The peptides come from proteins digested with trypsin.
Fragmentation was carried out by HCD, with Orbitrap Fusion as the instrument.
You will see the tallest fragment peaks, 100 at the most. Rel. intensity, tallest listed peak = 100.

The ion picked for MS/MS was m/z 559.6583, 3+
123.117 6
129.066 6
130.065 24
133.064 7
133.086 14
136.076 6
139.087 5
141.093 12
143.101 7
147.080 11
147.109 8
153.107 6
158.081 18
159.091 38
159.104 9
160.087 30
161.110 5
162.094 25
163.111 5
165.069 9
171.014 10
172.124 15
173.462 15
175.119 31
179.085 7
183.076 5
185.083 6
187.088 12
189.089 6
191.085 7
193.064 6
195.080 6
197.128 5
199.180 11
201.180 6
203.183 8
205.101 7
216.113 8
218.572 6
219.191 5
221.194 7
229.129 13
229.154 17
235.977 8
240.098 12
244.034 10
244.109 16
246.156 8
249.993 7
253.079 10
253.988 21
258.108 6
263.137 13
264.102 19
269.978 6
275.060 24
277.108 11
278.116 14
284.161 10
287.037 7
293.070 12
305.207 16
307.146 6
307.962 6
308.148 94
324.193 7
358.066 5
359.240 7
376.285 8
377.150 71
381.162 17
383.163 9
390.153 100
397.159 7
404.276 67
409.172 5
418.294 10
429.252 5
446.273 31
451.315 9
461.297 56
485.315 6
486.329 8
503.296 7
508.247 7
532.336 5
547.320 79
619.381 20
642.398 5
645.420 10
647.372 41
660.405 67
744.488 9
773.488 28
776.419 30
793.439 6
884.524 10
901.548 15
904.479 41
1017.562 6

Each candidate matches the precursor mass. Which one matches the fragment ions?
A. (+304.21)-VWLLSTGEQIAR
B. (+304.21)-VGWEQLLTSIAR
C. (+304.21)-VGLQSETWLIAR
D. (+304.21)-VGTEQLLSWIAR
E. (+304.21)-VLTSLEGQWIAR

(+304.21)-VGWEQLLTSIAR, choice B. Compare the matched b and y ions: 4 for A, 14 for B, 5 for C, 5 for D and 4 for E.

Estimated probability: 99%
What each peak is: 159.09 imm W | 175.12 y(1) | 229.13 y(2)-17 | 246.16 y(2) | 359.24 y(3) | 376.29 a(1) | 404.28 b(1) | 429.25 y(4)-17 | 446.27 y(4) | 461.30 b(2) | 547.32 y(5) | 619.38 a(3) | 642.40 y(6)-18 | 647.37 b(3) | 660.41 y(6) | 773.49 y(7) | 776.42 b(4) | 884.52 y(8)-17 | 901.55 y(8) | 904.48 b(5) | 1017.56 b(6)